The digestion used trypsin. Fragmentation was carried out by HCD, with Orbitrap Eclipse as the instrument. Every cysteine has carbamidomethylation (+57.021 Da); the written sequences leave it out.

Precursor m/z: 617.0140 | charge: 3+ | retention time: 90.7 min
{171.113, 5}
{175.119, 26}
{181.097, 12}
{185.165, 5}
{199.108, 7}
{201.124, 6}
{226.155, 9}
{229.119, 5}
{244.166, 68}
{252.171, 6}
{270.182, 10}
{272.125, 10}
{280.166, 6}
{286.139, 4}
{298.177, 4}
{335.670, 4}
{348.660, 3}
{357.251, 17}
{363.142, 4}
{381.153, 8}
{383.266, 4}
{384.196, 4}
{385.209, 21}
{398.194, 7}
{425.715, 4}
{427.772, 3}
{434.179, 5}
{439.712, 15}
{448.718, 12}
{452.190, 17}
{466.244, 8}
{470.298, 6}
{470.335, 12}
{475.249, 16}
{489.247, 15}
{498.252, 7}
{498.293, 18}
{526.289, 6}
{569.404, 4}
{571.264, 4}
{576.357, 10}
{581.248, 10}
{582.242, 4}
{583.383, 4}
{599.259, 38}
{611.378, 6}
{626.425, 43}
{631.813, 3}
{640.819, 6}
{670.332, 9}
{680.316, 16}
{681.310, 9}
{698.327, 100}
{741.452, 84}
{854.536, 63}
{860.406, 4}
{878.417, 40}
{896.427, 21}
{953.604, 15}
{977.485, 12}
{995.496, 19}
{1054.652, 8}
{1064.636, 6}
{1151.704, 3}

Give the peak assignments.
244.166 -> y2; 357.251 -> y3; 470.335 -> y4; 569.404 -> y5; 626.425 -> y6; 741.452 -> y7; 854.536 -> y8; 427.772 -> y8++; 953.604 -> y9; 1054.652 -> y10; 1151.704 -> y11; 576.357 -> y11++; 381.153 -> b3; 452.190 -> b4; 599.259 -> b5; 698.327 -> b6; 398.194 -> b7++; 896.427 -> b8; 448.718 -> b8++; 995.496 -> b9; 498.252 -> b9++; 640.819 -> b12++; 226.155 -> y2-H2O; 363.142 -> b3-H2O; 434.179 -> b4-H2O; 581.248 -> b5-H2O; 680.316 -> b6-H2O; 878.417 -> b8-H2O; 439.712 -> b8-H2O++; 977.485 -> b9-H2O; 489.247 -> b9-H2O++; 631.813 -> b12-H2O++; 571.264 -> a5; 670.332 -> a6; 171.113 -> int. PT-CO; 181.097 -> int. PT-H2O; 199.108 -> int. PT; 201.124 -> int. TV; 229.119 -> int. LD; 270.182 -> int. GVL; 272.125 -> int. DGV; 280.166 -> int. VPT-H2O; 286.139 -> int. LDG; 298.177 -> int. VPT; 383.266 -> int. GVLL; 385.209 -> int. VLDG; 526.289 -> int. PTVLD

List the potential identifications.
ENHAFVPTVLDGVLLPK - 0.99